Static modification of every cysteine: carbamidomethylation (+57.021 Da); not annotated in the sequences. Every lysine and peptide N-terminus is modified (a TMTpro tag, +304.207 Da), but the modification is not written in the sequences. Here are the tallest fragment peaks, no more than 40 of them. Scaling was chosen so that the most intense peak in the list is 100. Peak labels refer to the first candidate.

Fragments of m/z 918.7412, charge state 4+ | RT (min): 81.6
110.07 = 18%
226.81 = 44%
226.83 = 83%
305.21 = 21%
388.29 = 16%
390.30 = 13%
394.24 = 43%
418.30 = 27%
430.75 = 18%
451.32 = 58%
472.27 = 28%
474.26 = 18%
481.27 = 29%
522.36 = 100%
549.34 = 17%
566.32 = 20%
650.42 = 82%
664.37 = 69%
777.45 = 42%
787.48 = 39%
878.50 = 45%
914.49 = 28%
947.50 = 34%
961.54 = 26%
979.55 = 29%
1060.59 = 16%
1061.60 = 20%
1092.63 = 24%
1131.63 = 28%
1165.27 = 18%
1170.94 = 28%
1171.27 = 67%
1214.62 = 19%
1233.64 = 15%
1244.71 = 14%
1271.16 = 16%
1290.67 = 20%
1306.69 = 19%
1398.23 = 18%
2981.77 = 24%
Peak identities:
- 110.07: Imm-H
- 305.21: cleaved tag
- 390.30: a1
- 394.24: y4^2
- 418.30: b1
- 451.32: y1
- 474.26: y5^2
- 522.36: y2
- 549.34: b2
- 566.32: y7^2
- 650.42: y3
- 664.37: b3
- 777.45: b4
- 787.48: y4
- 878.50: b5
- 914.49: parent-NH3^4
- 947.50: y5
- 961.54: b6-H2O
- 979.55: b6
- 1060.59: y6
- 1061.60: y6 isotope
- 1092.63: b7
- 1131.63: y7
- 1214.62: b16^2
- 1233.64: y16^2
- 1244.71: y8
- 1271.16: b17^2
- 1290.67: y17^2
- 1306.69: b18^2
Proposed peptide: LMDLTTLNDDDTDEKVIALCHQAK, 99%
Calculated monoisotopic mass: 3670.9368 Da | Precursor error: -0.3 ppm | Observed mass: 3670.936 Da | Stretches of unproven order: D9-V16

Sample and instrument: Digest: trypsin. Instrument | Orbitrap Fusion Lumos.